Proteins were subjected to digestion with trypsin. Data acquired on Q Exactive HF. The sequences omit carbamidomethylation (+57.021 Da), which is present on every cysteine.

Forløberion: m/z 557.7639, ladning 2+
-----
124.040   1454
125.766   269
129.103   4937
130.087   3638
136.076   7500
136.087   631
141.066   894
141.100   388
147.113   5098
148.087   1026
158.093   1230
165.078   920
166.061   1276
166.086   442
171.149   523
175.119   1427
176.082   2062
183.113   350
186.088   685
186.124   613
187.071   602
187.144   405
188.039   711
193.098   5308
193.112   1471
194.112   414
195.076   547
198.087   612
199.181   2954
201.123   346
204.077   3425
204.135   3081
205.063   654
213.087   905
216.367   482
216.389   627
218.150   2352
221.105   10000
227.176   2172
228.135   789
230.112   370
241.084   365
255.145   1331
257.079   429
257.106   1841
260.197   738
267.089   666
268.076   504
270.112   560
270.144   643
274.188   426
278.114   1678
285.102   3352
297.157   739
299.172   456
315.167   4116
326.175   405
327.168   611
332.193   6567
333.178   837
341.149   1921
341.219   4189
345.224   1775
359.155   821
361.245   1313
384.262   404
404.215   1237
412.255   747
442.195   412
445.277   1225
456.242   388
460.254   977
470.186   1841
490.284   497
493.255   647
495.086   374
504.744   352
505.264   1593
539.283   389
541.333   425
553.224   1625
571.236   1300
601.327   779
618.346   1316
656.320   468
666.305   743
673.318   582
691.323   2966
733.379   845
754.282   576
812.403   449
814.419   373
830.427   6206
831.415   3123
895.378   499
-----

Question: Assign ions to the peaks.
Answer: 147.113 = y1+, 260.197 = y2+, 361.245 = y3+, 490.284 = y4+, 618.346 = y5+, 733.379 = y6+, 830.427 = y7+, 285.102 = b2+, 754.282 = b6+, 129.103 = y1-H2O+, 130.087 = y1-NH3+, 221.105 = b2-CH4SO+, 267.089 = b2-H2O+, 257.106 = a2+

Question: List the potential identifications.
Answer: M[Oxidation]HPDQETLK - confident
Probably mixed in: GYGM[Oxidation]GETAEGK [z=2] - 204.135 = y2+, 278.114 = b3+, 333.178 = y3+, 404.215 = y4+, 505.264 = y5+, 691.323 = y7+, 895.378 = y9+